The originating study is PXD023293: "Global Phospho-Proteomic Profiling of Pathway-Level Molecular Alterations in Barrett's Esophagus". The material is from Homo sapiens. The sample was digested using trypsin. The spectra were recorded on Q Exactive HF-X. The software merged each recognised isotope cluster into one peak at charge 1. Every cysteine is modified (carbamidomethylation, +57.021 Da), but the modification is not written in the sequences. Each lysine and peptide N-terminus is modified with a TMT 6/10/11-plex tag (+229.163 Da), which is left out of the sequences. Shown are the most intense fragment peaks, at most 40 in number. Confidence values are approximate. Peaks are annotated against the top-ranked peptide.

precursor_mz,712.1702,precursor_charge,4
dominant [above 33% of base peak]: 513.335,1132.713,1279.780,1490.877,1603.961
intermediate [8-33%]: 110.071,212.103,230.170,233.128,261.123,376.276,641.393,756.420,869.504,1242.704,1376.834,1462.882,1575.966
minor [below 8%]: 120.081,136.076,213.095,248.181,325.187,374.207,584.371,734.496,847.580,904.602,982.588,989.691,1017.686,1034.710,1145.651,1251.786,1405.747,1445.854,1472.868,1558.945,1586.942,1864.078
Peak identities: 110.071 is Imm-H, 120.081 is Imm-F, 136.076 is Imm-Y, 212.103 is int. PN, 230.170 is tag ion, 233.128 is int. PY-CO, 261.123 is int. PY, 325.187 is int. PNL, 374.207 is int. LPY, 376.276 is y1, 513.335 is y2, 584.371 is y3, 641.393 is y4, 734.496 is b2, 756.420 is y5, 847.580 is b3, 869.504 is y6, 904.602 is b4, 982.588 is y7, 989.691 is a5, 1017.686 is b5, 1132.713 is b6, 1145.651 is y8, 1242.704 is y9, 1251.786 is a7, 1279.780 is b7, 1376.834 is b8, 1462.882 is a9, 1472.868 is b9-H2O, 1490.877 is b9, 1575.966 is a10, 1586.942 is b10-NH3, 1603.961 is b10, 1864.078 is b12
Candidates, best first:
* FKLGLDFPNLPYLIDGAHK [99%]
Calculated mass: 2844.6511 Da
Precursor mass error: +0.2 ppm
Measured neutral mass: 2844.652 Da